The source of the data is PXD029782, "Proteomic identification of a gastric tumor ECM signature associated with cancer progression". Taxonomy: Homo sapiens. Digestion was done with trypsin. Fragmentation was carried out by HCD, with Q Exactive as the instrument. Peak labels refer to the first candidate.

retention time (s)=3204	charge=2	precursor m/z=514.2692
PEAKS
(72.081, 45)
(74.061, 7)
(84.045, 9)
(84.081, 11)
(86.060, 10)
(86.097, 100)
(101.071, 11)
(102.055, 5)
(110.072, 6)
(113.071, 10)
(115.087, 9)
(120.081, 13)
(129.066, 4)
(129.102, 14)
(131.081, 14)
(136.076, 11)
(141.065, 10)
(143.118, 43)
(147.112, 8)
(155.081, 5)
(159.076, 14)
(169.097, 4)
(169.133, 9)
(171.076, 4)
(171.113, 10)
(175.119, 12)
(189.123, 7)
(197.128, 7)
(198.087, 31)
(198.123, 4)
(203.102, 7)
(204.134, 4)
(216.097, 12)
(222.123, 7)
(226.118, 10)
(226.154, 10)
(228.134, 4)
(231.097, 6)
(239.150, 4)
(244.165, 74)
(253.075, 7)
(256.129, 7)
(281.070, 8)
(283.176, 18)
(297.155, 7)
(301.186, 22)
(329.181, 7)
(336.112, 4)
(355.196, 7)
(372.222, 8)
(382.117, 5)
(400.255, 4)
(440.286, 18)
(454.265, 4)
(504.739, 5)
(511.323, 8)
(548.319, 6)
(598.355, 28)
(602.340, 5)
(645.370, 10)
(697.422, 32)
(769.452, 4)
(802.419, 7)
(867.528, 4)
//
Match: unknown
Neutral mass: 1026.524 Da